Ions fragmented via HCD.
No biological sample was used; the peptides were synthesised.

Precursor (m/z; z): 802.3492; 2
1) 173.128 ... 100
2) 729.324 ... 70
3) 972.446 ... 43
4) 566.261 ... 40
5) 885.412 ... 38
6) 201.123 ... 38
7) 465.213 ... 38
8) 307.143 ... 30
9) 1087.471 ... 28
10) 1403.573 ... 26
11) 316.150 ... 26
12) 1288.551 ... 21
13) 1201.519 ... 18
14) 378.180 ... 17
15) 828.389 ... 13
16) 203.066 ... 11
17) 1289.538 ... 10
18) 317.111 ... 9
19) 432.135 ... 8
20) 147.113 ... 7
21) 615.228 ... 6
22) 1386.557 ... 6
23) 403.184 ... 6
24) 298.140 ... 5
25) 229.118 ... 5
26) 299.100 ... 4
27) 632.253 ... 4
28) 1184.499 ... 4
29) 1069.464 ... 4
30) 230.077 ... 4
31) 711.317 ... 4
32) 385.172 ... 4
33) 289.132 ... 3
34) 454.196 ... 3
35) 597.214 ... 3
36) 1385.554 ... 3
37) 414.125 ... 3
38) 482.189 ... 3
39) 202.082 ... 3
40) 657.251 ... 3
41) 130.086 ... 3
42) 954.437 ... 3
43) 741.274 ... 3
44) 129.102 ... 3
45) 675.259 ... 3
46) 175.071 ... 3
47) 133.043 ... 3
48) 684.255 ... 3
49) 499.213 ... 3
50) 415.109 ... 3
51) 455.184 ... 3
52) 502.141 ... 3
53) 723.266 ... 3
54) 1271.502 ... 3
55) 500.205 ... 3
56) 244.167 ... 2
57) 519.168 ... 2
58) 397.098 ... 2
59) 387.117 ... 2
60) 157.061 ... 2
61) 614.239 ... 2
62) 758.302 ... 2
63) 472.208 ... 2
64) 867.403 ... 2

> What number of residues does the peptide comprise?
The peptide has 15 residues.

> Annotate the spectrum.
147.11 [y1+] | 307.14 [y2+] | 378.18 [y3+] | 465.21 [y4+] | 566.26 [y5+] | 729.32 [y6+] | 828.39 [y7+] | 885.41 [y8+] | 972.45 [y9+] | 1087.47 [y10+] | 1201.52 [y11+] | 1288.55 [y12+] | 1403.57 [y13+] | 201.12 [b2+] | 316.15 [b3+] | 403.18 [b4+] | 632.25 [b6+] | 129.10 [y1-H2O+] | 130.09 [y1-NH3+] | 289.13 [y2-H2O+] | 711.32 [y6-H2O+] | 867.40 [y8-H2O+] | 954.44 [y9-H2O+] | 1069.46 [y10-H2O+] | 1184.50 [y11-NH3+] | 1385.55 [y13-H2O+] | 1386.56 [y13-NH3+] | 298.14 [b3-H2O+] | 385.17 [b4-H2O+] | 499.21 [b5-H2O+] | 614.24 [b6-H2O+] | 615.23 [b6-NH3+] | 758.30 [b8-H2O+] | 173.13 [a2+] | 175.07 [internal-DS-CO] | 202.08 [internal-SN] | 203.07 [internal-DS] | 229.12 [internal-LD] | 230.08 [internal-ND] | 299.10 [internal-DSN-H2O] | 317.11 [internal-DSN] | 432.14 [internal-DSND] | 133.04 [imm C(cam)]

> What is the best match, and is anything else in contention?
SLDSNDSGVYTSAC[Carbamidomethyl]K (confidence 0.99)

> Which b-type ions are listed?
b2, b3, b4 and b6.